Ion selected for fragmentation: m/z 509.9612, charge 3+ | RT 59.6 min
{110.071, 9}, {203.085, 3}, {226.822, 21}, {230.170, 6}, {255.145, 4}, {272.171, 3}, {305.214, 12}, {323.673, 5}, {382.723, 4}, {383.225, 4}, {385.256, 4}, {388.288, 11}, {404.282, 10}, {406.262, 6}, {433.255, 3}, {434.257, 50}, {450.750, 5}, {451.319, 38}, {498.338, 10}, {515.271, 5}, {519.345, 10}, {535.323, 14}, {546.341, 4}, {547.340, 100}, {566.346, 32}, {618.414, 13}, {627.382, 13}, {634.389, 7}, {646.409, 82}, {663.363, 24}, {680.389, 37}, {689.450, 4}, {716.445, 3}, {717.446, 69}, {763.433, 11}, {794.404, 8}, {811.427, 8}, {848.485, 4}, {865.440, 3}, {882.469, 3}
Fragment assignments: 451.319: y1+ | 566.346: y2+ | 680.389: y3+ | 811.427: y4+ | 882.469: y5+ | 434.257: b1+ | 547.340: b2+ | 646.409: b3+ | 717.446: b4+ | 848.485: b5+ | 663.363: y3-NH3+ | 794.404: y4-NH3+ | 865.440: y5-NH3+ | 406.262: a1+ | 519.345: a2+ | 618.414: a3+ | 689.450: a4+ | 203.085: int AM | 305.214: tag ion
Peptide matches:
- [+304.2071]-ELVAMNDK[+304.2071] (high)
PTMs: a TMTpro tag on the N-terminus and a TMTpro tag on K8
Calculated mass: 1526.8624 Da
Precursor error: -0.4 ppm
Matched intensity: 76%
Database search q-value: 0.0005
Source protein: RNA polymerase sigma factor SigA (rpoD, Q6MR57)
Organism: Bdellovibrio bacteriovorus
Measured neutral mass: 1526.862 Da
Order not shown by the fragments: none

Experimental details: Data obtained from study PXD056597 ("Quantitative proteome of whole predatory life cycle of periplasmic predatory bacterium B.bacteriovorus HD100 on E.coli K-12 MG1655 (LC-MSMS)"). The sample comes from Bdellovibrio bacteriovorus HD100. Conditions of this sample: strain: HD100 and K-12 MG1655; material: cell pellet; genotype: wild type; medium: Ca/HEPES buffer. Digested with trypsin. Note that the instrument was Orbitrap Fusion Lumos.